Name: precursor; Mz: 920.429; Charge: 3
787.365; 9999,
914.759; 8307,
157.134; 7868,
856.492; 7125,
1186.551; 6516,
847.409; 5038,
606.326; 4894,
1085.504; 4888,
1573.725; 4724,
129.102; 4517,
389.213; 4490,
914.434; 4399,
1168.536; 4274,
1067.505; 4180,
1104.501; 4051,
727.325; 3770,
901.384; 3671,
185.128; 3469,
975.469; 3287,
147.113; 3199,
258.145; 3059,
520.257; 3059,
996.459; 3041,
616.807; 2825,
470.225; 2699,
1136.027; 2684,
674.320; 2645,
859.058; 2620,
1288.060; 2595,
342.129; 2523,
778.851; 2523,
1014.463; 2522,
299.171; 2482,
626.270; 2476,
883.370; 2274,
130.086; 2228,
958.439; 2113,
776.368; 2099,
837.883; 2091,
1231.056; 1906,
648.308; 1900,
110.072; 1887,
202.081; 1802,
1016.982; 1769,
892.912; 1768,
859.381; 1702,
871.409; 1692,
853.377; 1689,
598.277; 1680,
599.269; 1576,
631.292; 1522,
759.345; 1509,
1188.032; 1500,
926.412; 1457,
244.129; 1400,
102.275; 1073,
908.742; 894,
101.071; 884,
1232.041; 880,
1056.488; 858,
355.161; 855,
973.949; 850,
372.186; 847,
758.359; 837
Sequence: AINSCHTSSLATPEDKEQAQQMNQK
Confidence: 99%
Mods: none
Elemental formula: C111H183N35O43S2
Monoisotopic mass: 2758.2650 Da
Matched intensity: 87%
Cleavages seen: 19 of 24
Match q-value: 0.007
Species: Homo sapiens
Measured neutral mass: 2758.265 Da
Order taken from the database: A1-I2, S4-C5, P13-E14, N23-Q24
Peaks accounted for:
787.365; 9999 "y13^2",
914.759; 8307 "p-17^3",
157.134; 7868 "a2",
856.492; 7125 "?",
1186.551; 6516 "b12",
847.409; 5038 "y7",
606.326; 4894 "?",
1085.504; 4888 "b11",
1573.725; 4724 "y13",
129.102; 4517 "y1-18",
389.213; 4490 "y3",
914.434; 4399 "p-18^3",
1168.536; 4274 "b12-18",
1067.505; 4180 "y19^2",
1104.501; 4051 "y9",
727.325; 3770 "b7",
901.384; 3671 "b9",
185.128; 3469 "b2",
975.469; 3287 "y8",
147.113; 3199 "y1",
258.145; 3059 "y2-17",
520.257; 3059 "y4",
996.459; 3041 "b10-18",
616.807; 2825 "y10^2",
470.225; 2699 "int. PEDK",
1136.027; 2684 "y20^2",
674.320; 2645 "y11^2",
859.058; 2620 "y23^3",
1288.060; 2595 "y23^2",
342.129; 2523 "int. PED",
778.851; 2523 "y13-17^2",
1014.463; 2522 "b10",
299.171; 2482 "b3",
626.270; 2476 "b6",
883.370; 2274 "b9-18",
130.086; 2228 "y1-17",
958.439; 2113 "y8-17",
776.368; 2099 "y6",
837.883; 2091 "y14^2",
1231.056; 1906 "y22^2",
648.308; 1900 "y5",
110.072; 1887 "imm H",
202.081; 1802 "int. NS",
1016.982; 1769 "y18^2",
892.912; 1768 "b17^2",
859.381; 1702 "?",
871.409; 1692 "?",
853.377; 1689 "?",
598.277; 1680 "a6",
599.269; 1576 "int. PEDKE",
631.292; 1522 "y5-17",
759.345; 1509 "y6-17",
1188.032; 1500 "?",
926.412; 1457 "?",
244.129; 1400 "int. DK",
102.275; 1073 "?",
908.742; 894 "?",
101.071; 884 "imm Q",
1232.041; 880 "?",
1056.488; 858 "b20^2",
355.161; 855 "b7-18^2",
973.949; 850 "?",
372.186; 847 "y3-17",
758.359; 837 "?"

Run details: Material from Homo sapiens was analysed. Sample details: material: tumor tissue; clinical group: adamantinomatous craniopharyngioma. The digestion used trypsin. Acquisition: HCD on Q Exactive Plus.